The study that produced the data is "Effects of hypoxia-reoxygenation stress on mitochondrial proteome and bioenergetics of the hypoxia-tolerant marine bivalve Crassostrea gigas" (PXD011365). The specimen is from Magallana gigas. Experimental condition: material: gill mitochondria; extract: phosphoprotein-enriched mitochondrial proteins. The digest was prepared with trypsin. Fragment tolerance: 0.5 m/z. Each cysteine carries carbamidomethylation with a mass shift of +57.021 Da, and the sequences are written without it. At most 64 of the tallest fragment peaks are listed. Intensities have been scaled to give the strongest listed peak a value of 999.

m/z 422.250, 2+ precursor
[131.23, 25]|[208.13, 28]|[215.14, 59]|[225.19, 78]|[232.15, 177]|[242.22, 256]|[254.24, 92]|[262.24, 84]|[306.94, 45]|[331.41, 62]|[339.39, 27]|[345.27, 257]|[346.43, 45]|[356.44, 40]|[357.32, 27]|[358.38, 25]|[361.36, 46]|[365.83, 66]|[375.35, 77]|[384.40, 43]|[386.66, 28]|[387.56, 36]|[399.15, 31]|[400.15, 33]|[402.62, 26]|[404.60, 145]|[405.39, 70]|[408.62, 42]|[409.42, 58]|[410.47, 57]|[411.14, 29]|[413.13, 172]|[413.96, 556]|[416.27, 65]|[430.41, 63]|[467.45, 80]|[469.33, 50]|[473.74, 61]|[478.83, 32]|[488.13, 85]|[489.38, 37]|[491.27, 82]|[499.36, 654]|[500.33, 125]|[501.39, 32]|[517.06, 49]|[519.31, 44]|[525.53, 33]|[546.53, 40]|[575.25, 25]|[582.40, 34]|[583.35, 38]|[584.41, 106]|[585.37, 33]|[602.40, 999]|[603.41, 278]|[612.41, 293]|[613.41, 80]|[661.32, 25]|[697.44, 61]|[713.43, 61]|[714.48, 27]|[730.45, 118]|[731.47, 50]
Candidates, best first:
#1 LQNLLDK, probability 70%
#2 IQNLIDK, probability 25%
The sequence fits with Ile and with Leu.
Precursor neutral mass: 842.485 Da
What each peak is (best match): 602.40 [y5], 603.41 [y5 13C], 242.22 [b2], 413.13 [precursor-H2O 2+], 730.45 [y6], 584.41 [y5-H2O], 262.24 [y2], 225.19 [b2-NH3], 375.35 [y3], 713.43 [y6-NH3], 697.44 [b6], 469.33 [b4], 731.47 [y6 13C], 582.40 [b5], 714.48 [y6-NH3 13C]